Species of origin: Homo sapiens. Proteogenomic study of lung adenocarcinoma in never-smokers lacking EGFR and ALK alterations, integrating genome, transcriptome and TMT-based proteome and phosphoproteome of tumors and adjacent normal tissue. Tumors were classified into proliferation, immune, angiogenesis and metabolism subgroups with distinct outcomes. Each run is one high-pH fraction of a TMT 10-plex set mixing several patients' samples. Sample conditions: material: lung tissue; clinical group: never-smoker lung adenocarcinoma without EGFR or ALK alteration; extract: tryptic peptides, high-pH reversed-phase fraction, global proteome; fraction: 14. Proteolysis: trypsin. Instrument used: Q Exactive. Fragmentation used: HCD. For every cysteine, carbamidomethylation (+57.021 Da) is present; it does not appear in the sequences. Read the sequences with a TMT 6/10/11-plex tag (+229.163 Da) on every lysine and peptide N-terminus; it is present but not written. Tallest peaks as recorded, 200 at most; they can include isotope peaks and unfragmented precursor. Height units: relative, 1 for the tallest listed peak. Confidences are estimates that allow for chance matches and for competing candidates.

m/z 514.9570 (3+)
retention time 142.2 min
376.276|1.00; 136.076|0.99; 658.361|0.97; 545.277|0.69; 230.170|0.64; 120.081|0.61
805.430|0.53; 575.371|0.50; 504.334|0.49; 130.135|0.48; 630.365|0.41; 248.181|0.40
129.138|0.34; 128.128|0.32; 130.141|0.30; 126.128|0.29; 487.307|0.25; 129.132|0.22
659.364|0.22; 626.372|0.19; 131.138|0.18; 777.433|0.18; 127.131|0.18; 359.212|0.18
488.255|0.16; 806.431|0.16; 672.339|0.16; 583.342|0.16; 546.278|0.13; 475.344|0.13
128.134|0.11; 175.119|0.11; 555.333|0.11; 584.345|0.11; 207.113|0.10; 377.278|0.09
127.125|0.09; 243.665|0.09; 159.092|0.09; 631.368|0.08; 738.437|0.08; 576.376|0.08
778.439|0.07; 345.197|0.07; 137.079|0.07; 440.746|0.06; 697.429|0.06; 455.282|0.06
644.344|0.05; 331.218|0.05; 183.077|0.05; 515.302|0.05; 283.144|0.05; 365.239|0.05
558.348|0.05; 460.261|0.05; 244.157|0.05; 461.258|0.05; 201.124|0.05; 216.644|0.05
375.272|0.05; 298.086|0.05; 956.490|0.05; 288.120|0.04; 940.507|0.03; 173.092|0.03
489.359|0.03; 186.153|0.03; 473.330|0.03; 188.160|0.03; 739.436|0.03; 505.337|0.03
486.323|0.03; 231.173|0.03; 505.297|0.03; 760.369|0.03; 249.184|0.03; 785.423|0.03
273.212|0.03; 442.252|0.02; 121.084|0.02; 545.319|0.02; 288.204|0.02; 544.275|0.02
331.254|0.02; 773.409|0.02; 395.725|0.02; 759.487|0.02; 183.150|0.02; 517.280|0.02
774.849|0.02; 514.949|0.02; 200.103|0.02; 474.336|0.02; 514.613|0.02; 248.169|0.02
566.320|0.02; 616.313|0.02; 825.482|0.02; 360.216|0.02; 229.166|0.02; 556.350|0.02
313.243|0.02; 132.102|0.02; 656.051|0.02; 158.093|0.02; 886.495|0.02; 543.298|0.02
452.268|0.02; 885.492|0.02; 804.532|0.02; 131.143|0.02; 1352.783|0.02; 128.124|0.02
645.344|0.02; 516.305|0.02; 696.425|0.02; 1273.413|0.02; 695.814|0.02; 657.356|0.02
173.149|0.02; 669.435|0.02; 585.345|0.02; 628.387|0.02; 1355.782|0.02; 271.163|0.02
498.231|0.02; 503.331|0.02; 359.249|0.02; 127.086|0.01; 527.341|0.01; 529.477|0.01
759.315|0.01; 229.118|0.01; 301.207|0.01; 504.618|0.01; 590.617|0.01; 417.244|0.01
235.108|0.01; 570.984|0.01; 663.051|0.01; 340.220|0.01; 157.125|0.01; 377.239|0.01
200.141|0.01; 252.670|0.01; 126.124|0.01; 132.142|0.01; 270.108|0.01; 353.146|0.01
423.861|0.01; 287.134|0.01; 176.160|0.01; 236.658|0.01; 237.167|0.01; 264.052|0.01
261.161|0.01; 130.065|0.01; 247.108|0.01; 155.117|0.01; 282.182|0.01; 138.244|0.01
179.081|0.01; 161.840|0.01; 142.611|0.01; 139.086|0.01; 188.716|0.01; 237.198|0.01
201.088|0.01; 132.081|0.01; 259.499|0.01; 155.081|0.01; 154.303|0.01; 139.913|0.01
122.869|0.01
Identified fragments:
* 376.28 = y1
* 504.33 = y2
* 252.67 = y2++
* 575.37 = y3
* 738.44 = y4
* 359.21 = b1
* 488.26 = b2
* 545.28 = b3
* 658.36 = b4
* 805.43 = b5
* 359.25 = y1-NH3
* 486.32 = y2-H2O
* 487.31 = y2-NH3
* 244.16 = y2-NH3++
* 558.35 = y3-NH3
* 331.22 = a1
* 460.26 = a2
* 517.28 = a3
* 630.37 = a4
* 777.43 = a5
* 200.10 = internal-AQ
* 207.11 = internal-YA-CO
* 235.11 = internal-YA
* 261.16 = internal-LF
* 120.08 = immonium F
* 136.08 = immonium Y
* 230.17 = intact tag
* 126.12 = reporter ion
* 126.13 = reporter ion
* 127.13 = reporter ion
* 127.13 = reporter ion
* 128.12 = reporter ion
* 128.13 = reporter ion
* 128.13 = reporter ion
* 129.13 = reporter ion
* 129.14 = reporter ion
* 130.14 = reporter ion
* 130.14 = reporter ion
* 131.14 = reporter ion
* 131.14 = reporter ion
* 121.08 = immonium F isotope
* 137.08 = immonium Y isotope
* 231.17 = intact tag isotope
* 360.22 = b1 isotope
* 377.28 = y1 isotope
* 505.34 = y2 isotope
* 546.28 = b3 isotope
* 576.38 = y3 isotope
* 631.37 = a4 isotope
* 659.36 = b4 isotope
* 739.44 = y4 isotope
* 778.44 = a5 isotope
* 806.43 = b5 isotope
Possible sequences: {"EEGLFYAQK": "almost certain, 99%"}
Mods: only the fixed ones | Mass error: -0.2 ppm | Intensity explained: 75% | Backbone bonds with an ion: 8 of 8 | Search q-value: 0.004 | Source protein: Anterior gradient protein 3 (AGR3, Q8TD06) | Position in protein: 49-57 | Neutral mass: 1541.849 Da